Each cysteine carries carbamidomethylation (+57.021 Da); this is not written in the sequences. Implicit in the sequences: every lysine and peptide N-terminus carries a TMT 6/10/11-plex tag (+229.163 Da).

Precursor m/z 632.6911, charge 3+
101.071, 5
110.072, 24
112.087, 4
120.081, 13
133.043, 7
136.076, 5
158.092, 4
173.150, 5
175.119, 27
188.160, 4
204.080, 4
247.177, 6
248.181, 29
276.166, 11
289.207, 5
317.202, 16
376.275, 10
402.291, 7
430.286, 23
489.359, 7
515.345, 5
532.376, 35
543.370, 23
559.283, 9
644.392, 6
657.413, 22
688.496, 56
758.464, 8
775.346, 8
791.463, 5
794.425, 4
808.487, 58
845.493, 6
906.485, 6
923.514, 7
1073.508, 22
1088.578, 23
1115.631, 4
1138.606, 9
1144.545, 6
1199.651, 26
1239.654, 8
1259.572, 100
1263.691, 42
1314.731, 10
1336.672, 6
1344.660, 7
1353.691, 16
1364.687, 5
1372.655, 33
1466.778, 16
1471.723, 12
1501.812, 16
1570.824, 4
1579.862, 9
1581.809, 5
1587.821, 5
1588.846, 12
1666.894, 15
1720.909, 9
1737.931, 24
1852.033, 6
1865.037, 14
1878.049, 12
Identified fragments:
175.119	y1 +R
532.376	y2 +K
808.487	y4 +FE
923.514	y5 +D
1138.606	y7 +SQ
1239.654	y8 +T
1353.691	y9 +N
1466.778	y10 +I
1579.862	y11 +I
317.202	b1 +S
430.286	b2 +I
543.370	b3 +I
657.413	b4 +N
758.464	b5 +T
845.493	b6 +S
1088.578	b8 +QD
1364.687	b10 +FE
158.092	y1-NH3
515.345	y2-NH3
644.392	y3-NH3
791.463	y4-NH3
906.485	y5-NH3
1336.672	y9-NH3
289.207	a1
402.291	a2
101.071	imm Q
112.087	imm R-NH3
120.081	imm F
Top hit: SIINTSQDFEKR, secure
Modified residues: only the fixed ones
Calculated monoisotopic mass: 1895.0518 Da
Precursor mass error: -0.2 ppm
Explained intensity: 40%
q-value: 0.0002

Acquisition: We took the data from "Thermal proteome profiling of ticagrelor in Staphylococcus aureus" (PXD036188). Taxonomy: Staphylococcus aureus. The protease here was trypsin. Instrument | Q Exactive.